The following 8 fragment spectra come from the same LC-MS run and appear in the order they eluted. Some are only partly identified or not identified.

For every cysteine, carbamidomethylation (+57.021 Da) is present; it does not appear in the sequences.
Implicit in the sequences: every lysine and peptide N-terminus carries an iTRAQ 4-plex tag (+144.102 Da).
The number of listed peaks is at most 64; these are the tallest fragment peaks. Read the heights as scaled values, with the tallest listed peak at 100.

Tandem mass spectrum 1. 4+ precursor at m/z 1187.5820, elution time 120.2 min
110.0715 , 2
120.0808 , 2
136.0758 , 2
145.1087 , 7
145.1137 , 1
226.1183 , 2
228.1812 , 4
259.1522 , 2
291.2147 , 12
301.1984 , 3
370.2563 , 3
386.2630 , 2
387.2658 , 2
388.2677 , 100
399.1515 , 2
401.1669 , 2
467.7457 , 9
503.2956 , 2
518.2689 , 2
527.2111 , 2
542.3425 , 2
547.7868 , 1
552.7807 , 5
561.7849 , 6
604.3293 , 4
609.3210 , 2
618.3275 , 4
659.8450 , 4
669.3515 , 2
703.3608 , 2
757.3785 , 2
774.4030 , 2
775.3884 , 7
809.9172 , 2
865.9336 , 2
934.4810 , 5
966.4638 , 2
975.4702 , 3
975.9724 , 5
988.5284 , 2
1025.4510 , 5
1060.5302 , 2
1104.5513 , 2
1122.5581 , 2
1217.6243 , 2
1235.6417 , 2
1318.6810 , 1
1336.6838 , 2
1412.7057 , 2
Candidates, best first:
1. NNSSKDTSLT(ph)SGSPTSDLGQTWNNSKLPGEDQNGLVDPK at M+2 - 40%
2. NNSSKDTSLTS(ph)GSPTSDLGQTWNNSKLPGEDQNGLVDPK at M+2 - 25%
3. NNSSKDTSLTSGS(ph)PTSDLGQTWNNSKLPGEDQNGLVDPK at M+2 - 10%
4. none of these - 25%
Neutral mass: 4746.299 Da (M+2 peak)
Annotation, taking the likeliest candidate:
110.0715 , 2 <unassigned>
120.0808 , 2 <unassigned>
136.0758 , 2 <unassigned>
145.1087 , 7 <tag ion>
145.1137 , 1 <unassigned>
226.1183 , 2 <unassigned>
228.1812 , 4 <unassigned>
259.1522 , 2 <b1>
291.2147 , 12 <y1>
301.1984 , 3 <unassigned>
370.2563 , 3 <y2-H2O>
386.2630 , 2 <unassigned>
387.2658 , 2 <unassigned>
388.2677 , 100 <y2>
399.1515 , 2 <PGED internal>
401.1669 , 2 <PTSD internal>
467.7457 , 9 <b6++>
503.2956 , 2 <y3>
518.2689 , 2 <b7++>
527.2111 , 2 <PGEDQ internal>
542.3425 , 2 <unassigned>
547.7868 , 1 <unassigned>
552.7807 , 5 <b8-H2O++>
561.7849 , 6 <b8++>
604.3293 , 4 <unassigned>
609.3210 , 2 <b9-H2O++>
618.3275 , 4 <b9++>
659.8450 , 4 <b10-H3PO4++>
669.3515 , 2 <unassigned>
703.3608 , 2 <b11-H3PO4++>
757.3785 , 2 <unassigned>
774.4030 , 2 <unassigned>
775.3884 , 7 <b13-H3PO4++>
809.9172 , 2 <unassigned>
865.9336 , 2 <unassigned>
934.4810 , 5 <b6>
966.4638 , 2 <unassigned>
975.4702 , 3 <b17-H3PO4++>
975.9724 , 5 <b17-H3PO4++ isotope>
988.5284 , 2 <unassigned>
1025.4510 , 5 <unassigned>
1060.5302 , 2 <b19-H3PO4++>
1104.5513 , 2 <b8-H2O>
1122.5581 , 2 <b8>
1217.6243 , 2 <unassigned>
1235.6417 , 2 <b9>
1318.6810 , 1 <b10-H3PO4>
1336.6838 , 2 <unassigned>
1412.7057 , 2 <y12>

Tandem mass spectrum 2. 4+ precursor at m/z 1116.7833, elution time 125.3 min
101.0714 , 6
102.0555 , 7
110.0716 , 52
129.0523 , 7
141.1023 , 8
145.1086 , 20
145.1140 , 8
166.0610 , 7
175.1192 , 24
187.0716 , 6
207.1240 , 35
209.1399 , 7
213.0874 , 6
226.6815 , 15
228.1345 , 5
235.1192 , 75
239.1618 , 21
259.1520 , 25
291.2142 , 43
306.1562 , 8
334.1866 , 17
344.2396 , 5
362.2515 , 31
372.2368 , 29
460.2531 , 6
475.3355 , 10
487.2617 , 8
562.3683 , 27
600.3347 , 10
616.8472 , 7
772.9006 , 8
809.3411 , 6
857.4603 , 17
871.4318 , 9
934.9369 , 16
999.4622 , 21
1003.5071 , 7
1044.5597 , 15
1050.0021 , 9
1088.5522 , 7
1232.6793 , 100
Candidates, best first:
1. NIM(ox)T(ph)QQKDSFEMEEVQSTEGEAPHVPATCQLSLAK at M+2 - 40%
2. NIM(ox)TQQKDS(ph)FEMEEVQSTEGEAPHVPATCQLSLAK at M+2 - 35%
3. NIMT(ph)QQKDSFEM(ox)EEVQSTEGEAPHVPATCQLSLAK at M+2 - 15%
4. none of these - 10%
Neutral mass: 4463.104 Da (M+2 peak)
Annotation, taking the likeliest candidate:
101.0714 , 6 <immonium Q>
102.0555 , 7 <immonium E>
110.0716 , 52 <immonium H>
129.0523 , 7 <unassigned>
141.1023 , 8 <unassigned>
145.1086 , 20 <tag ion>
145.1140 , 8 <unassigned>
166.0610 , 7 <unassigned>
175.1192 , 24 <unassigned>
187.0716 , 6 <EG internal>
207.1240 , 35 <PH-CO internal>
209.1399 , 7 <unassigned>
213.0874 , 6 <unassigned>
226.6815 , 15 <unassigned>
228.1345 , 5 <VQ internal>
235.1192 , 75 <PH internal>
239.1618 , 21 <unassigned>
259.1520 , 25 <b1>
291.2142 , 43 <y1>
306.1562 , 8 <APH internal>
334.1866 , 17 <PHV internal>
344.2396 , 5 <a2>
362.2515 , 31 <y2>
372.2368 , 29 <b2>
460.2531 , 6 <unassigned>
475.3355 , 10 <y3>
487.2617 , 8 <unassigned>
562.3683 , 27 <y4>
600.3347 , 10 <unassigned>
616.8472 , 7 <y10++>
772.9006 , 8 <unassigned>
809.3411 , 6 <unassigned>
857.4603 , 17 <unassigned>
871.4318 , 9 <unassigned>
934.9369 , 16 <b13-H3PO4++>
999.4622 , 21 <b14-H3PO4++>
1003.5071 , 7 <unassigned>
1044.5597 , 15 <unassigned>
1050.0021 , 9 <unassigned>
1088.5522 , 7 <unassigned>
1232.6793 , 100 <y10>

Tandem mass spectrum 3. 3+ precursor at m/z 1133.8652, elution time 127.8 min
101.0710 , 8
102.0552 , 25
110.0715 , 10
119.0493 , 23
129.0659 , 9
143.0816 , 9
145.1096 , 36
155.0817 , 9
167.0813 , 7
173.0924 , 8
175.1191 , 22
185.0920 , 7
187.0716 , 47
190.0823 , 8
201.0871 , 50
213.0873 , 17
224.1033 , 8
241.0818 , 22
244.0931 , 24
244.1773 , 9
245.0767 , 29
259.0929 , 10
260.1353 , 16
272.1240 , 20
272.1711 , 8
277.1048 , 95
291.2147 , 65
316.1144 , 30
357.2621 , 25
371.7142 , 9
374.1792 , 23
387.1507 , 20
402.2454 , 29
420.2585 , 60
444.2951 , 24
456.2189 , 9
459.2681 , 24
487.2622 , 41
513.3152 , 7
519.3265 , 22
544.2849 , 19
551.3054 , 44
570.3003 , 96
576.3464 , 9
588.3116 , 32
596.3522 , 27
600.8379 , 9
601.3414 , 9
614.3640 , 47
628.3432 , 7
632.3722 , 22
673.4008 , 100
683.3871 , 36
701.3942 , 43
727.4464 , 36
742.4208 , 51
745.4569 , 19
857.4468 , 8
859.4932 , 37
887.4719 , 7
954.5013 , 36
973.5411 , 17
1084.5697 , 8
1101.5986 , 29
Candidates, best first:
1. VLSSTINNQVAEADEAAEEETPDS(ph)PGVEK at M+2 - 99%
Chemical formula: C133[13C]6H226N35[15N]2O59P
Neutral mass: 3398.574 Da (M+2 peak)
Order not shown by the fragments: S4-T5, V10-S24
Annotation:
101.0710 , 8 <immonium Q>
102.0552 , 25 <immonium E>
110.0715 , 10 <unassigned>
119.0493 , 23 <unassigned>
129.0659 , 9 <unassigned>
143.0816 , 9 <AA internal>
145.1096 , 36 <tag ion>
155.0817 , 9 <PG internal>
167.0813 , 7 <unassigned>
173.0924 , 8 <AE-CO internal>
175.1191 , 22 <unassigned>
185.0920 , 7 <PD-CO internal>
187.0716 , 47 <AD internal>
190.0823 , 8 <unassigned>
201.0871 , 50 <AE internal>
213.0873 , 17 <PD internal>
224.1033 , 8 <unassigned>
241.0818 , 22 <EE-H2O internal>
244.0931 , 24 <unassigned>
244.1773 , 9 <b1>
245.0767 , 29 <DE internal>
259.0929 , 10 <EE internal>
260.1353 , 16 <unassigned>
272.1240 , 20 <AEA internal>
272.1711 , 8 <unassigned>
277.1048 , 95 <unassigned>
291.2147 , 65 <y1>
316.1144 , 30 <EAD internal>
357.2621 , 25 <b2>
371.7142 , 9 <y6-H3PO4++>
374.1792 , 23 <unassigned>
387.1507 , 20 <AEAD internal>
402.2454 , 29 <y2-H2O>
420.2585 , 60 <y2>
444.2951 , 24 <b3>
456.2189 , 9 <NNQV internal>
459.2681 , 24 <unassigned>
487.2622 , 41 <unassigned>
513.3152 , 7 <b4-H2O>
519.3265 , 22 <y3>
544.2849 , 19 <unassigned>
551.3054 , 44 <unassigned>
570.3003 , 96 <unassigned>
576.3464 , 9 <y4>
588.3116 , 32 <unassigned>
596.3522 , 27 <unassigned>
600.8379 , 9 <unassigned>
601.3414 , 9 <unassigned>
614.3640 , 47 <b5-H2O>
628.3432 , 7 <unassigned>
632.3722 , 22 <b5>
673.4008 , 100 <y5>
683.3871 , 36 <unassigned>
701.3942 , 43 <unassigned>
727.4464 , 36 <b6-H2O>
742.4208 , 51 <y6-H3PO4>
745.4569 , 19 <b6>
857.4468 , 8 <y7-H3PO4>
859.4932 , 37 <b7>
887.4719 , 7 <unassigned>
954.5013 , 36 <y8-H3PO4>
973.5411 , 17 <b8>
1084.5697 , 8 <b9-NH3>
1101.5986 , 29 <b9>

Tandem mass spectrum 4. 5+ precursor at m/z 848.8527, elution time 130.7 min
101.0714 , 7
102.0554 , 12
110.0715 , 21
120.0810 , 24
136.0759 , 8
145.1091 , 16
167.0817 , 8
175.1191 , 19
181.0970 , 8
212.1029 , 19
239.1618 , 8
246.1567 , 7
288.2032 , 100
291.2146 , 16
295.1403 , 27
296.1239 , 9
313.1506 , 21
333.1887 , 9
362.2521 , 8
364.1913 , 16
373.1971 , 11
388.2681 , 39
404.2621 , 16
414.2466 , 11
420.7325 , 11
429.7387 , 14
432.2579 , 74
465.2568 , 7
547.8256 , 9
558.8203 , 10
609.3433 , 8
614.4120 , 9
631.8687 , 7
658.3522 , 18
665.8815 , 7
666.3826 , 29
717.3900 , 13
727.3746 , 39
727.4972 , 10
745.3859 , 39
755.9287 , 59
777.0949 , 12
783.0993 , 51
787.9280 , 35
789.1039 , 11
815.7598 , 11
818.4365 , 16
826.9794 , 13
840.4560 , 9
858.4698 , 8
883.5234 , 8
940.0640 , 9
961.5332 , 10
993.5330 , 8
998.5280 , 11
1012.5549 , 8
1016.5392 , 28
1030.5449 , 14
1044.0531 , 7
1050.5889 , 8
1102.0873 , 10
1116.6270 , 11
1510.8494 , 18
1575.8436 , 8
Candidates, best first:
1. TSVPESIASAGTGS(ph)PSKIITPNTVPM(ox)LTPRPYSQPK at M+2 - 55%
2. TSVPESIASAGTGSPS(ph)KIITPNTVPM(ox)LTPRPYSQPK at M+2 - 15%
3. TSVPESIASAGT(ph)GSPSKIITPNTVPM(ox)LTPRPYSQPK at M+2 - 10%
4. TSVPESIASAGTGSPSKIIT(ph)PNTVPM(ox)LTPRPYSQPK at M+2 - 10%
Neutral mass: 4239.227 Da (M+2 peak)
Annotation, taking the likeliest candidate:
101.0714 , 7 <immonium Q>
102.0554 , 12 <immonium E>
110.0715 , 21 <unassigned>
120.0810 , 24 <unassigned>
136.0759 , 8 <immonium Y>
145.1091 , 16 <tag ion>
167.0817 , 8 <unassigned>
175.1191 , 19 <unassigned>
181.0970 , 8 <unassigned>
212.1029 , 19 <unassigned>
239.1618 , 8 <unassigned>
246.1567 , 7 <b1>
288.2032 , 100 <unassigned>
291.2146 , 16 <y1>
295.1403 , 27 <TPN-H2O internal>
296.1239 , 9 <unassigned>
313.1506 , 21 <TPN internal>
333.1887 , 9 <b2>
362.2521 , 8 <unassigned>
364.1913 , 16 <unassigned>
373.1971 , 11 <unassigned>
388.2681 , 39 <y2>
404.2621 , 16 <a3>
414.2466 , 11 <b3-H2O>
420.7325 , 11 <unassigned>
429.7387 , 14 <unassigned>
432.2579 , 74 <b3>
465.2568 , 7 <unassigned>
547.8256 , 9 <unassigned>
558.8203 , 10 <y8++>
609.3433 , 8 <y9++>
614.4120 , 9 <unassigned>
631.8687 , 7 <unassigned>
658.3522 , 18 <b5>
665.8815 , 7 <y10++>
666.3826 , 29 <y10++ isotope>
717.3900 , 13 <a6>
727.3746 , 39 <b6-H2O>
727.4972 , 10 <unassigned>
745.3859 , 39 <b6>
755.9287 , 59 <y12-CH4SO++>
777.0949 , 12 <unassigned>
783.0993 , 51 <unassigned>
787.9280 , 35 <y12++>
789.1039 , 11 <unassigned>
815.7598 , 11 <unassigned>
818.4365 , 16 <unassigned>
826.9794 , 13 <unassigned>
840.4560 , 9 <b7-H2O>
858.4698 , 8 <b7>
883.5234 , 8 <unassigned>
940.0640 , 9 <unassigned>
961.5332 , 10 <y16-CH4SO++>
993.5330 , 8 <y16++>
998.5280 , 11 <y24+++>
1012.5549 , 8 <unassigned>
1016.5392 , 28 <b9>
1030.5449 , 14 <unassigned>
1044.0531 , 7 <y17++>
1050.5889 , 8 <unassigned>
1102.0873 , 10 <unassigned>
1116.6270 , 11 <y8>
1510.8494 , 18 <y12-CH4SO>
1575.8436 , 8 <unassigned>

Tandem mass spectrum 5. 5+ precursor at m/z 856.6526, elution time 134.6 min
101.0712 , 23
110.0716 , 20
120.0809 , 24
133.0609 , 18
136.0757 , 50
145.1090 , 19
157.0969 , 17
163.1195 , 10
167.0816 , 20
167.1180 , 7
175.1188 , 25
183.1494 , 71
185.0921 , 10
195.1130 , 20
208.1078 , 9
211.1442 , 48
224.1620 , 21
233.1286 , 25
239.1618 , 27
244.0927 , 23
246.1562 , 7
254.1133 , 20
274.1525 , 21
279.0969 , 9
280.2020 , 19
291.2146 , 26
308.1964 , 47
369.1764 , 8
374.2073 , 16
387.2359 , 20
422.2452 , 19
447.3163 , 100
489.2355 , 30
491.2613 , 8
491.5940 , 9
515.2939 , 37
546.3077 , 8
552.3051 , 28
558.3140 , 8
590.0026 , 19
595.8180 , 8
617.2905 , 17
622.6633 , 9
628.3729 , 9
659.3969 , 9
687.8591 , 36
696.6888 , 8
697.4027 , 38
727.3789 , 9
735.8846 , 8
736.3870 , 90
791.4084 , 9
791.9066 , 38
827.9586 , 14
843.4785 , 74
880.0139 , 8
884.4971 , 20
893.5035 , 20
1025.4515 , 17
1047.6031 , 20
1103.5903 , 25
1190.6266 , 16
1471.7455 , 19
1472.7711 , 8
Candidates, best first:
1. EIQIS(ph)PSPKPHTSLPPLPLYDQPPSSPYPSPDKR at M+1 - 80%
2. EIQISPS(ph)PKPHTSLPPLPLYDQPPSSPYPSPDKR at M+1 - 5%
3. none of these - 15%
Neutral mass: 4278.227 Da (M+1 peak)
Annotation, taking the likeliest candidate:
101.0712 , 23 <immonium Q>
110.0716 , 20 <immonium H>
120.0809 , 24 <unassigned>
133.0609 , 18 <unassigned>
136.0757 , 50 <immonium Y>
145.1090 , 19 <tag ion>
157.0969 , 17 <PS-CO internal>
163.1195 , 10 <unassigned>
167.0816 , 20 <PS-H2O internal>
167.1180 , 7 <PP-CO internal>
175.1188 , 25 <y1>
183.1494 , 71 <LP-CO internal>
185.0921 , 10 <PS internal>
195.1130 , 20 <PP internal>
208.1078 , 9 <unassigned>
211.1442 , 48 <LP internal>
224.1620 , 21 <y2++>
233.1286 , 25 <unassigned>
239.1618 , 27 <unassigned>
244.0927 , 23 <DQ internal>
246.1562 , 7 <a1>
254.1133 , 20 <unassigned>
274.1525 , 21 <b1>
279.0969 , 9 <YD internal>
280.2020 , 19 <unassigned>
291.2146 , 26 <unassigned>
308.1964 , 47 <LPP internal>
369.1764 , 8 <PPSS internal>
374.2073 , 16 <PLY internal>
387.2359 , 20 <b2>
422.2452 , 19 <y6++>
447.3163 , 100 <y2>
489.2355 , 30 <PLYD internal>
491.2613 , 8 <y12+++>
491.5940 , 9 <y12+++ isotope>
515.2939 , 37 <b3>
546.3077 , 8 <unassigned>
552.3051 , 28 <y8++>
558.3140 , 8 <unassigned>
590.0026 , 19 <unassigned>
595.8180 , 8 <y9++>
617.2905 , 17 <PLYDQ internal>
622.6633 , 9 <unassigned>
628.3729 , 9 <b4>
659.3969 , 9 <y4>
687.8591 , 36 <y11++>
696.6888 , 8 <y17+++>
697.4027 , 38 <b5-H3PO4>
727.3789 , 9 <y12-H2O++>
735.8846 , 8 <unassigned>
736.3870 , 90 <y12++>
791.4084 , 9 <y13-H2O++>
791.9066 , 38 <b11++>
827.9586 , 14 <unassigned>
843.4785 , 74 <y6>
880.0139 , 8 <unassigned>
884.4971 , 20 <unassigned>
893.5035 , 20 <b14-H3PO4++>
1025.4515 , 17 <unassigned>
1047.6031 , 20 <unassigned>
1103.5903 , 25 <y8>
1190.6266 , 16 <y9>
1471.7455 , 19 <unassigned>
1472.7711 , 8 <unassigned>

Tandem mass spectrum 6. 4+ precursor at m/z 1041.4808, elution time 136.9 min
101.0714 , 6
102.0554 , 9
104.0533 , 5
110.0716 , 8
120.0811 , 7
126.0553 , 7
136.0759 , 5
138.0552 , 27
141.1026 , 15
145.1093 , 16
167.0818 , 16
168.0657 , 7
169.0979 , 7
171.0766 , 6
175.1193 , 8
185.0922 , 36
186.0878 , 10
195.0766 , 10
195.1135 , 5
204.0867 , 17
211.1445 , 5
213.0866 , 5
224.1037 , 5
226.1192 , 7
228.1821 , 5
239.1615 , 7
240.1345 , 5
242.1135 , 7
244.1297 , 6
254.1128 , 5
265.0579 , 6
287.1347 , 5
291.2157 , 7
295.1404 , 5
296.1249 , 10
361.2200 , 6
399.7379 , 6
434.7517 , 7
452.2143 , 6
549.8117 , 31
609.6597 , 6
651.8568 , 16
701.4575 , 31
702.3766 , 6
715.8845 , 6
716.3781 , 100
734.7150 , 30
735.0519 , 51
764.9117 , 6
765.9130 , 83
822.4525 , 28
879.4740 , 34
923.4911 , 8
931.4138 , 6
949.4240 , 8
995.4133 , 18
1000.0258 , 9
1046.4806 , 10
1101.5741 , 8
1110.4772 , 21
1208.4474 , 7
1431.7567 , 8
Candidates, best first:
1. VGGAKPAGGDFGEVLNSTANATSTMTTEPPPEQM(ox)TES(ph)P at M+2 - 85%
2. none of these - 15%
Chemical formula: C166[13C]6H275N44[15N]2O67PS2
Neutral mass: 4161.894 Da (M+2 peak)
Order not shown by the fragments: V1-K5, P6-D10, F11-G12, S17-A21, T22-E28, P29-P38
Annotation:
101.0714 , 6 <immonium Q>
102.0554 , 9 <immonium E>
104.0533 , 5 <immonium M>
110.0716 , 8 <unassigned>
120.0811 , 7 <immonium F>
126.0553 , 7 <unassigned>
136.0759 , 5 <unassigned>
138.0552 , 27 <unassigned>
141.1026 , 15 <PA-CO internal>
145.1093 , 16 <tag ion>
167.0818 , 16 <unassigned>
168.0657 , 7 <unassigned>
169.0979 , 7 <PA internal>
171.0766 , 6 <unassigned>
175.1193 , 8 <unassigned>
185.0922 , 36 <y2-H3PO4>
186.0878 , 10 <AN internal>
195.0766 , 10 <unassigned>
195.1135 , 5 <PP internal>
204.0867 , 17 <unassigned>
211.1445 , 5 <unassigned>
213.0866 , 5 <unassigned>
224.1037 , 5 <unassigned>
226.1192 , 7 <PAG internal>
228.1821 , 5 <unassigned>
239.1615 , 7 <unassigned>
240.1345 , 5 <unassigned>
242.1135 , 7 <unassigned>
244.1297 , 6 <unassigned>
254.1128 , 5 <unassigned>
265.0579 , 6 <y2-H2O>
287.1347 , 5 <TAN internal>
291.2157 , 7 <unassigned>
295.1404 , 5 <unassigned>
296.1249 , 10 <unassigned>
361.2200 , 6 <unassigned>
399.7379 , 6 <unassigned>
434.7517 , 7 <unassigned>
452.2143 , 6 <PPEQ internal>
549.8117 , 31 <b10++>
609.6597 , 6 <unassigned>
651.8568 , 16 <b12++>
701.4575 , 31 <b5>
702.3766 , 6 <unassigned>
715.8845 , 6 <unassigned>
716.3781 , 100 <b13++>
734.7150 , 30 <unassigned>
735.0519 , 51 <unassigned>
764.9117 , 6 <unassigned>
765.9130 , 83 <b14++>
822.4525 , 28 <b15++>
879.4740 , 34 <b16++>
923.4911 , 8 <unassigned>
931.4138 , 6 <unassigned>
949.4240 , 8 <unassigned>
995.4133 , 18 <unassigned>
1000.0258 , 9 <b19-H2O++>
1046.4806 , 10 <unassigned>
1101.5741 , 8 <b21++>
1110.4772 , 21 <y10-H3PO4>
1208.4474 , 7 <y10>
1431.7567 , 8 <b13>

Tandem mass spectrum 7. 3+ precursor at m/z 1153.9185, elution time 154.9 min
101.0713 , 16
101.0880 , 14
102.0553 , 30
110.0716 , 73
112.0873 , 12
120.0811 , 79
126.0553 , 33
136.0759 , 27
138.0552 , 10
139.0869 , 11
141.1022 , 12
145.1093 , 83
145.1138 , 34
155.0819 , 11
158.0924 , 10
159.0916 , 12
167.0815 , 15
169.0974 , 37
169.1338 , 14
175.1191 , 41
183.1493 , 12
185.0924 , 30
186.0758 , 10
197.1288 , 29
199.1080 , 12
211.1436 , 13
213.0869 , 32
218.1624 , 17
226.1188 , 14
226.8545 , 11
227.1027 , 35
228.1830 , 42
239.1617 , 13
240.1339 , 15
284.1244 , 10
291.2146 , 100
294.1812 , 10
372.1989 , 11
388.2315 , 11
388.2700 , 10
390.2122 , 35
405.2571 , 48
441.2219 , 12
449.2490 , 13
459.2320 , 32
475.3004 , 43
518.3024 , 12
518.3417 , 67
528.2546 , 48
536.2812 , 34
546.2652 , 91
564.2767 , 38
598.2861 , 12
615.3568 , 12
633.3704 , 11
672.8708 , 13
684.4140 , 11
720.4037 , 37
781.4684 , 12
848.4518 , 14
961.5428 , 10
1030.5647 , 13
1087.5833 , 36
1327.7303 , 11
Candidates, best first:
1. TGSSSPPGGLSKPGSQLDSMLGS(ph)LQSDLNK at M+2 - 90%
Chemical formula: C134[13C]9H242N38[15N]3O53PS
Neutral mass: 3458.734 Da (M+2 peak)
Order not shown by the fragments: T1-S3, P6-K12, P13-S23
Annotation:
101.0713 , 16 <immonium Q>
101.0880 , 14 <unassigned>
102.0553 , 30 <unassigned>
110.0716 , 73 <unassigned>
112.0873 , 12 <unassigned>
120.0811 , 79 <unassigned>
126.0553 , 33 <unassigned>
136.0759 , 27 <unassigned>
138.0552 , 10 <unassigned>
139.0869 , 11 <unassigned>
141.1022 , 12 <unassigned>
145.1093 , 83 <tag ion>
145.1138 , 34 <unassigned>
155.0819 , 11 <unassigned>
158.0924 , 10 <unassigned>
159.0916 , 12 <unassigned>
167.0815 , 15 <unassigned>
169.0974 , 37 <unassigned>
169.1338 , 14 <unassigned>
175.1191 , 41 <unassigned>
183.1493 , 12 <unassigned>
185.0924 , 30 <unassigned>
186.0758 , 10 <unassigned>
197.1288 , 29 <unassigned>
199.1080 , 12 <unassigned>
211.1436 , 13 <unassigned>
213.0869 , 32 <unassigned>
218.1624 , 17 <a1>
226.1188 , 14 <unassigned>
226.8545 , 11 <unassigned>
227.1027 , 35 <unassigned>
228.1830 , 42 <unassigned>
239.1617 , 13 <unassigned>
240.1339 , 15 <unassigned>
284.1244 , 10 <unassigned>
291.2146 , 100 <y1>
294.1812 , 10 <unassigned>
372.1989 , 11 <b3-H2O>
388.2315 , 11 <y2-NH3>
388.2700 , 10 <unassigned>
390.2122 , 35 <b3>
405.2571 , 48 <y2>
441.2219 , 12 <unassigned>
449.2490 , 13 <unassigned>
459.2320 , 32 <b4-H2O>
475.3004 , 43 <unassigned>
518.3024 , 12 <unassigned>
518.3417 , 67 <y3>
528.2546 , 48 <unassigned>
536.2812 , 34 <a5>
546.2652 , 91 <b5-H2O>
564.2767 , 38 <b5>
598.2861 , 12 <PGSQLD internal>
615.3568 , 12 <y4-H2O>
633.3704 , 11 <y4>
672.8708 , 13 <b12++>
684.4140 , 11 <PGGLSK internal>
720.4037 , 37 <y5>
781.4684 , 12 <unassigned>
848.4518 , 14 <y6>
961.5428 , 10 <y7>
1030.5647 , 13 <y8-H3PO4>
1087.5833 , 36 <y9-H3PO4>
1327.7303 , 11 <unassigned>

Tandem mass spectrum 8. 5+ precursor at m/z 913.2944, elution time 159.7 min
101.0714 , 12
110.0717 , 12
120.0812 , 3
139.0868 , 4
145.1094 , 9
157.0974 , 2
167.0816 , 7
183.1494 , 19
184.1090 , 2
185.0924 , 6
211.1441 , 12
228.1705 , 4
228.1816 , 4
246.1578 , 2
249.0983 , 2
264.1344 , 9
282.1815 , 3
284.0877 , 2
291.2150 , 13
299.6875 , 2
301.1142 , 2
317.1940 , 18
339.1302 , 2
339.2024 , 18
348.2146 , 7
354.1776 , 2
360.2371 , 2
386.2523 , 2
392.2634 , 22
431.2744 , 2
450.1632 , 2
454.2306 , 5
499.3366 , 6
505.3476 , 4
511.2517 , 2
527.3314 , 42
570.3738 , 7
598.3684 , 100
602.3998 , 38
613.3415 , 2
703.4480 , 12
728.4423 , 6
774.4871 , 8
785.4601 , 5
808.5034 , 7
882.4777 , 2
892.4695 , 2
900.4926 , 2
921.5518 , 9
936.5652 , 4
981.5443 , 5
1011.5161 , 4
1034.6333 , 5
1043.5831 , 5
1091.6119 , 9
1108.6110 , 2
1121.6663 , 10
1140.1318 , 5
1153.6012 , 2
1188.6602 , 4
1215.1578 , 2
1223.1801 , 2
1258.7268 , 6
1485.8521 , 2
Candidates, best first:
1. TAPLAPLQN(deam)GPS(ph)LASKPSSPPPPQQFVVQHSLFATPITK - 70%
2. TAPLAPLQNGPSLASKPSS(ph)PPPPQQFVVQHSLFATPITK at M+1 - 15%
3. none of these - 15%
Neutral mass: 4561.436 Da
Annotation, taking the likeliest candidate:
101.0714 , 12 <immonium Q>
110.0717 , 12 <immonium H>
120.0812 , 3 <immonium F>
139.0868 , 4 <unassigned>
145.1094 , 9 <tag ion>
157.0974 , 2 <PS-CO internal>
167.0816 , 7 <PS-H2O internal>
183.1494 , 19 <PL-CO internal>
184.1090 , 2 <unassigned>
185.0924 , 6 <PS internal>
211.1441 , 12 <PL internal>
228.1705 , 4 <unassigned>
228.1816 , 4 <unassigned>
246.1578 , 2 <b1>
249.0983 , 2 <unassigned>
264.1344 , 9 <unassigned>
282.1815 , 3 <APL internal>
284.0877 , 2 <unassigned>
291.2150 , 13 <y1>
299.6875 , 2 <unassigned>
301.1142 , 2 <QN(deam)G internal>
317.1940 , 18 <b2>
339.1302 , 2 <unassigned>
339.2024 , 18 <PLQ internal>
348.2146 , 7 <unassigned>
354.1776 , 2 <PQQ internal>
360.2371 , 2 <SK internal>
386.2523 , 2 <a3>
392.2634 , 22 <y2>
431.2744 , 2 <ASK internal>
450.1632 , 2 <unassigned>
454.2306 , 5 <PLQN(deam) internal>
499.3366 , 6 <a4>
505.3476 , 4 <y3>
511.2517 , 2 <PLQN(deam)G internal>
527.3314 , 42 <b4>
570.3738 , 7 <a5>
598.3684 , 100 <b5>
602.3998 , 38 <y4>
613.3415 , 2 <unassigned>
703.4480 , 12 <y5>
728.4423 , 6 <unassigned>
774.4871 , 8 <y6>
785.4601 , 5 <unassigned>
808.5034 , 7 <b7>
882.4777 , 2 <unassigned>
892.4695 , 2 <unassigned>
900.4926 , 2 <unassigned>
921.5518 , 9 <y7>
936.5652 , 4 <b8>
981.5443 , 5 <unassigned>
1011.5161 , 4 <unassigned>
1034.6333 , 5 <y8>
1043.5831 , 5 <unassigned>
1091.6119 , 9 <y18++>
1108.6110 , 2 <b10>
1121.6663 , 10 <y9>
1140.1318 , 5 <y19++>
1153.6012 , 2 <unassigned>
1188.6602 , 4 <y20++>
1215.1578 , 2 <unassigned>
1223.1801 , 2 <y21-H2O++>
1258.7268 , 6 <y10>
1485.8521 , 2 <y12>

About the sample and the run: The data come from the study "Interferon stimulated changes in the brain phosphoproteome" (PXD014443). organism=Mus musculus. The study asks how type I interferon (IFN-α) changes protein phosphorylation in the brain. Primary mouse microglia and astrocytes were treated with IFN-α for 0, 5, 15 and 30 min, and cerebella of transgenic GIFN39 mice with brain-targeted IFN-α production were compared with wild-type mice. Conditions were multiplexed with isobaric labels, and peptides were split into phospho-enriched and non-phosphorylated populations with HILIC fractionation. Conditions of this sample: material: primary astrocytes; extract: singly phosphorylated peptides; fraction: 2. The protein sample was treated with trypsin for digestion. The experiment used Q Exactive as its mass spectrometer.